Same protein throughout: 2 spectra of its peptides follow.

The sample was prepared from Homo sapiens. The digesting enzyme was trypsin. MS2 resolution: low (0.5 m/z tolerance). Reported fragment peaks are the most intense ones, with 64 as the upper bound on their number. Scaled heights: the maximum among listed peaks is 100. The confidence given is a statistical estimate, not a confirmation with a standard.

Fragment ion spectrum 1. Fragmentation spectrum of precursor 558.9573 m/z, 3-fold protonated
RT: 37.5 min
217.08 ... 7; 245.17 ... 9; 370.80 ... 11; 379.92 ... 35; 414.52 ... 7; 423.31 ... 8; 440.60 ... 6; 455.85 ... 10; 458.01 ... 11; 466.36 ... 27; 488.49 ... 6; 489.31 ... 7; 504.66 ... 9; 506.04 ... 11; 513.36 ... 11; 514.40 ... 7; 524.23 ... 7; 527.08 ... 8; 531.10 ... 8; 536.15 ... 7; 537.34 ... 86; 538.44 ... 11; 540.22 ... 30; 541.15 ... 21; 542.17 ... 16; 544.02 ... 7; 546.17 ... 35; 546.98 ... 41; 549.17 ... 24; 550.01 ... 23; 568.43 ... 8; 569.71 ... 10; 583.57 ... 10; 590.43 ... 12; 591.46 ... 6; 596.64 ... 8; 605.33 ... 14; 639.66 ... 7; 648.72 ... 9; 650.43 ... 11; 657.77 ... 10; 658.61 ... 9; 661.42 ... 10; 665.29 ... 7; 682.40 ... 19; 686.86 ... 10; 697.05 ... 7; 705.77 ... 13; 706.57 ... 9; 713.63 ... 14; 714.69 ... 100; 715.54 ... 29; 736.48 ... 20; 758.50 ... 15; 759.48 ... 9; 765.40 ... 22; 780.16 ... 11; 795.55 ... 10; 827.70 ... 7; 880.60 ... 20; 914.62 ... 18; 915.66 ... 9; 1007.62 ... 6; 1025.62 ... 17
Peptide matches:
1) KLYYNLDDIAYVGK (probable)
Annotation:
537.34: y5
466.36: y4
736.48: b12^2
880.60: y8
682.40: b5
1025.62: b8
605.33: b10^2
538.44: y5 isotope
650.43: y6
513.36: b8^2
795.55: b6
455.85: b7^2
686.86: b11^2
569.71: b9^2
568.43: b4
665.29: b5-NH3
488.49: y9-H2O^2
1007.62: b8-H2O

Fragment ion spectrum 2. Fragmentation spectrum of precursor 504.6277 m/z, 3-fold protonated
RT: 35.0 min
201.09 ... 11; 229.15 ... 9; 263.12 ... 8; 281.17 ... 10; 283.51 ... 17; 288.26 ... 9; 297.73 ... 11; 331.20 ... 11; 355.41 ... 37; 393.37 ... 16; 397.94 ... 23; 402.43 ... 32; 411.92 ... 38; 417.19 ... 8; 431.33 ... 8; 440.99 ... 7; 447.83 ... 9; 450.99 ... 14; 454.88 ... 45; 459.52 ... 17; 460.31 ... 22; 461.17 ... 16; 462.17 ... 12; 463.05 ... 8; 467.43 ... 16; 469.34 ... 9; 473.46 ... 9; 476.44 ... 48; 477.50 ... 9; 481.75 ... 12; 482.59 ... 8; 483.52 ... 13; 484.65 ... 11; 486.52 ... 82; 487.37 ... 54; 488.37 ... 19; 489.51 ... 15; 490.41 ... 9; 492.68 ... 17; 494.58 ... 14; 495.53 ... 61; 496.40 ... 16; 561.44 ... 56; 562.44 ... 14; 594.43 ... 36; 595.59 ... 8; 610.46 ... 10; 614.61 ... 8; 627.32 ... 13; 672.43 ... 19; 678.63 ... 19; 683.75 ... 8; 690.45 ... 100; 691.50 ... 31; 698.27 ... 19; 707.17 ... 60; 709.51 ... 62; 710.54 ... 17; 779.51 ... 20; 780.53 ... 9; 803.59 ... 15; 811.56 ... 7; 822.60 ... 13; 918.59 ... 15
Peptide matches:
1) VGKPLVDIETEALK (confident)
Annotation:
690.45: y6
709.51: b7
495.53: b5
707.17: y13^2
561.44: y5
476.44: b9^2
411.92: b8^2
355.41: b7^2
594.43: b6
402.43: y7^2
691.50: y6 isotope
460.31: y4
672.43: y6-H2O
678.63: y12^2
710.54: b7 isotope
467.43: a5 or b9-H2O^2
496.40: b5 isotope
918.59: y8
803.59: y7
562.44: y5 isotope
822.60: b8
331.20: y3
297.73: b6^2
595.59: b6 isotope
614.61: y11^2
683.75: b13^2

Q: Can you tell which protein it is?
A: Lipoamide acyltransferase component of branched-chain alpha-keto acid dehydrogenase complex, mitochondrial (DBT, P11182).

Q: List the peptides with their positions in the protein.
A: KLYYNLDDIAYVGK (120-133), VGKPLVDIETEALK (131-144).

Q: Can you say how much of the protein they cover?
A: Coverage = 25/482 residues = 5%.